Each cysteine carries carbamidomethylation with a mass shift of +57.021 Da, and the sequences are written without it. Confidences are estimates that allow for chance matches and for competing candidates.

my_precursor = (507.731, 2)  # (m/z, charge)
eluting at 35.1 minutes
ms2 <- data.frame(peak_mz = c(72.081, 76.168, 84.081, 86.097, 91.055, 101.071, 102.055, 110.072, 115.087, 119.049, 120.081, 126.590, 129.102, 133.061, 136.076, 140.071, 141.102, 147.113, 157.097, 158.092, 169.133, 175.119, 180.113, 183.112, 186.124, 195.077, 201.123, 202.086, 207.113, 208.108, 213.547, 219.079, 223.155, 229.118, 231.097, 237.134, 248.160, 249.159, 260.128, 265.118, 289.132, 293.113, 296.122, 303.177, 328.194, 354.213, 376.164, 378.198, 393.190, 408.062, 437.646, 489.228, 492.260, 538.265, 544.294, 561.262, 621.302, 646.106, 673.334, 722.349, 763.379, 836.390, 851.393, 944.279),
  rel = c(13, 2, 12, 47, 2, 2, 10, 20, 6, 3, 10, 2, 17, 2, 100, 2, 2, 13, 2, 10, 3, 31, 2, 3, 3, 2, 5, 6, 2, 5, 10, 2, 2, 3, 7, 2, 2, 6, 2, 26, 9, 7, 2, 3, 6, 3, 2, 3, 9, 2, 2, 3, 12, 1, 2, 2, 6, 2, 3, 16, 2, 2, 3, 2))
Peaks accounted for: y1 (175.12), y3 (393.19), y4 (492.26), y5 (621.30), y6 (722.35), y7 (851.39), b2 (293.11), y1-NH3 (158.09), y2-NH3 (289.13), y3-NH3 (376.16), a2 (265.12), internal EV-CO (201.12), internal SM (219.08), internal EV (229.12), internal ET (231.10), imm V (72.08), imm E (102.06), imm Y (136.08)
Assignment: YETEVSMR
Match probability: 99%
PTMs: none; Formula: C42H67N11O16S; Theoretical neutral mass: 1013.4488 Da; Share of listed intensity explained: 54%; Cleavages seen: 6 of 7; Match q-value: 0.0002; Taxon: Saccharomyces cerevisiae; Neutral mass: 1013.447 Da; Residues whose order the peaks leave open: S6-M7

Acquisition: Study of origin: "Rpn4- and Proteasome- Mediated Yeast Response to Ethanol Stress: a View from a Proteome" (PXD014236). The analysed material came from Saccharomyces cerevisiae. Experimental condition: medium: YPD. Digested with trypsin. MS/MS acquired on Q Exactive HF.